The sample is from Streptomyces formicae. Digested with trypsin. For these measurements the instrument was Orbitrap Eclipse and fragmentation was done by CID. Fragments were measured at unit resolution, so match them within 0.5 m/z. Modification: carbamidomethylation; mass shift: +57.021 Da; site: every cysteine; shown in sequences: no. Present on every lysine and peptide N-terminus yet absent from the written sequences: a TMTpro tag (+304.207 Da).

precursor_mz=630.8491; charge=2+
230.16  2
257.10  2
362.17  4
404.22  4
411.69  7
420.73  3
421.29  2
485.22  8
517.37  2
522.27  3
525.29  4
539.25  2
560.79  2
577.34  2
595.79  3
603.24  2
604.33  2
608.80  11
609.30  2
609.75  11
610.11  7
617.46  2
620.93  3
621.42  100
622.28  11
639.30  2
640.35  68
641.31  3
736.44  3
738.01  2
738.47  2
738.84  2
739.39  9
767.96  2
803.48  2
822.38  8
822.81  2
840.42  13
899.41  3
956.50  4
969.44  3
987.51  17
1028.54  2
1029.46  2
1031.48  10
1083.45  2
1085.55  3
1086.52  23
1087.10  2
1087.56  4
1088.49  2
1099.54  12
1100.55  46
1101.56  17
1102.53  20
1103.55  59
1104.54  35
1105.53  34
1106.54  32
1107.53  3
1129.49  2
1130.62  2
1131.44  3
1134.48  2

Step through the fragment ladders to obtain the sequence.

The neutral mass calculated from the precursor m/z 630.8491 and charge 2+ is 1259.684 Da.

We read the y series from the C-terminus, starting from water plus a proton (19.018):
y(n) 421.29: +402.27 = a gap of unknown composition
y(n) 522.27: +100.98 = T
y(n) 621.42: +99.15 = V
y(n) 736.44: +115.02 = D
y(n) 899.41: +162.97 = Y
From the last y ion up to MH+: 361.28 = G with the terminal +304.21

From the N-terminus, the b series, with one proton (1.007) as its origin:
b1 362.17: +361.16 = G with the terminal +304.21
b2 525.29: +163.12 = Y
b3 640.35: +115.06 = D
b4 739.39: +99.04 = V
b5 840.42: +101.03 = T
b6 987.51: +147.09 = F
b7 1086.52: +99.01 = V
The whole peptide (MH+ - H2O) lies 156.16 above the last b ion, matching R

Record: peptide GYDVTFVR, matched; mass 1259.683 Da, calculated.

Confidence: firm
Fragment annotation:
b1	362.17
y3-NH3	404.22
y3	421.29
y4	522.27
b2	525.29
y5	621.42
b3	640.35
b3 iso1	641.31
y6	736.44
b4	739.39
b5-H2O	822.38
b5	840.42
y7	899.41
b6-H2O	969.44
b6	987.51
b7	1086.52